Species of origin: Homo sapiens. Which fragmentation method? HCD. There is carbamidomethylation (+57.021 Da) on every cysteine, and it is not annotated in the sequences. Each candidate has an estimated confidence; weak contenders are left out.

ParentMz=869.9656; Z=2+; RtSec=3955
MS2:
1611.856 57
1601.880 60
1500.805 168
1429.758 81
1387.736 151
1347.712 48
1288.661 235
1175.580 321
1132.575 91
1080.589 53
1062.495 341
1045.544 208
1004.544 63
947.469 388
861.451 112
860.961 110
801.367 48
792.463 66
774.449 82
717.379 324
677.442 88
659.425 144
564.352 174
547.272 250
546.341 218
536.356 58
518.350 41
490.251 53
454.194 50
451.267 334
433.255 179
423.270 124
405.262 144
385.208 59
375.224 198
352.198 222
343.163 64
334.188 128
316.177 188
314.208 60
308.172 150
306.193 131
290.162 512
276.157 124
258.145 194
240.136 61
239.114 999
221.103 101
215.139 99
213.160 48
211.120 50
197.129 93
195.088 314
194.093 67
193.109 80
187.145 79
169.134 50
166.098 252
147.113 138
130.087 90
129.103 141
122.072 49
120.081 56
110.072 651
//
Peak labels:
* 147.113 = y1 +K
* 276.157 = y2 +E
* 375.224 = y3 +V
* 490.251 = y4 +D
* 547.272 = y5 +G
* 717.379 = y7 +GL
* 947.469 = y9 +TE
* 1062.495 = y10 +D
* 1175.580 = y11 +L
* 1288.661 = y12 +L
* 1387.736 = y13 +V
* 1500.805 = y14 +L
* 239.114 = b2 +HT
* 352.198 = b3 +L
* 451.267 = b4 +V
* 564.352 = b5 +L
* 792.463 = b7 +LD
* 129.103 = y1-H2O
* 130.087 = y1-NH3
* 258.145 = y2-H2O
* 221.103 = b2-H2O
* 334.188 = b3-H2O
* 433.255 = b4-H2O
* 546.341 = b5-H2O
* 659.425 = b6-H2O
* 774.449 = b7-H2O
* 1004.544 = b9-H2O
* 211.120 = a2
* 423.270 = a4
* 536.356 = a5
* 860.961 = parent-H2O++
* 861.451 = parent-NH3++
* 187.145 = int TL-CO
* 197.129 = int TL-H2O
* 213.160 = int LV
* 215.139 = int TL
* 314.208 = int TLV
* 343.163 = int GLGD
* 385.208 = int LGDV
* 110.072 = imm H
Rank 1: HTLVLLDTEGLGDVEK (99%)
Precursor mass error: +1.0 ppm
Residues whose order the peaks leave open: H1-T2, T8-E9, G10-L11